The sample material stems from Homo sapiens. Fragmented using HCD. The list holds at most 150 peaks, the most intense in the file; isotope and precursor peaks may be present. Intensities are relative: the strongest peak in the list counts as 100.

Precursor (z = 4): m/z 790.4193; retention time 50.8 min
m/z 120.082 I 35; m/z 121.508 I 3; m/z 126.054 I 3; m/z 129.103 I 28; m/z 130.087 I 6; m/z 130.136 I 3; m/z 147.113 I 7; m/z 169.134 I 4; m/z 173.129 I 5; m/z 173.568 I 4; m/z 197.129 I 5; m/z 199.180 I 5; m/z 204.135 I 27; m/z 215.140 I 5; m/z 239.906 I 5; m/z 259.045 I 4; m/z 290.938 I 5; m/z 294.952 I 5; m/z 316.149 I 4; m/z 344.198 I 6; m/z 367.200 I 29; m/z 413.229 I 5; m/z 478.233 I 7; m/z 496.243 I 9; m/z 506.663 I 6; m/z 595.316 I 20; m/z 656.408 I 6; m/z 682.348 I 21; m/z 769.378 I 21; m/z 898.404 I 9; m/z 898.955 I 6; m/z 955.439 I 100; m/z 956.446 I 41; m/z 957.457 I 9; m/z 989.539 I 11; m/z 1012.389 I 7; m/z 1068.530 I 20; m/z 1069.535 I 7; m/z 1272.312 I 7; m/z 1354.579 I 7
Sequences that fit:
#1 AKPN(deam)IFHKDPDVTVAPVFLLGESSVEYGK	80%
#2 AKPNIFHKDPDVTVAPVFLLGESSVEYGK picked at isotope +1	10%
The 1 Da shift has two readings: isotope or deamidation.
Source protein: Fatty acid desaturase 3 (FADS3, Q9Y5Q0)
Location: 224-252
Ion assignments, taking the likeliest candidate: 120.082: imm(F), 129.103: y1-H2O, 130.087: y1-NH3, 147.113: y1, 169.134: int. PV-CO, 197.129: int. PV, 204.135: y2, 344.198: int. PVF, 367.200: y3, 478.233: y4-H2O, 496.243: y4, 595.316: y5, 682.348: y6, 769.378: y7, 955.439: y9, 956.446: y9 13C, 957.457: y9 13C2, 989.539: b18++, 1068.530: y10, 1069.535: y10 13C